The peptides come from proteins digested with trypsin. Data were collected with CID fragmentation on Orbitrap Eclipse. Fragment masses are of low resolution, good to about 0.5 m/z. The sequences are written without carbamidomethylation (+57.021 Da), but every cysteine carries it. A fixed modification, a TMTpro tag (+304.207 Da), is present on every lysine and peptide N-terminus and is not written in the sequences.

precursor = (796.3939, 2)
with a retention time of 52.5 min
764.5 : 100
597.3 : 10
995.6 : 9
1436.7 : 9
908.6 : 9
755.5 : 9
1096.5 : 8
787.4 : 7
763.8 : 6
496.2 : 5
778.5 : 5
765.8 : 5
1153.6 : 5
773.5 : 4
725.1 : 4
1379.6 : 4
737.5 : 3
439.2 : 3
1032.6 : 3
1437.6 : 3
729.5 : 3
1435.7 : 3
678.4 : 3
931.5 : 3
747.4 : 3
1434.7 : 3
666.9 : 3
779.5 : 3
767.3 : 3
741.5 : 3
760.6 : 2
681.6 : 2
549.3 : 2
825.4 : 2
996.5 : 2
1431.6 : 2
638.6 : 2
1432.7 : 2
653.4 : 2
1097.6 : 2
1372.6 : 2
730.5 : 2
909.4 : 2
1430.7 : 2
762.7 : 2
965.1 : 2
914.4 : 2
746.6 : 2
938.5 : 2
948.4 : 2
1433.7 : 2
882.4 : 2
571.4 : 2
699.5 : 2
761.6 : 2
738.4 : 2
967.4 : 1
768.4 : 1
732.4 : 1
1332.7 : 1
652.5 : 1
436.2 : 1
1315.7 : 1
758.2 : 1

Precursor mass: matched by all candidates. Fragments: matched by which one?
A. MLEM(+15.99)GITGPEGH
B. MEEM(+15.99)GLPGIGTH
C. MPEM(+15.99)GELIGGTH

MLEM(+15.99)GITGPEGH, choice A. Matched b and y ions per candidate: 15 for A, 2 for B and 4 for C.

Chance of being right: 0.99
Assigned peaks: y6+ 597.3; b6+ 995.6; b11+ 1436.7; b7+ 1096.5; precursor-H2O++ 787.4; y5+ 496.2; b8+ 1153.6; b10+ 1379.6; y4+ 439.2; b11+ isotope 1437.6; b3+ 678.4; y8+ 767.3; b2+ 549.3; b4+ 825.4; b6+ isotope 996.5; b7+ isotope 1097.6; y8+ isotope 768.4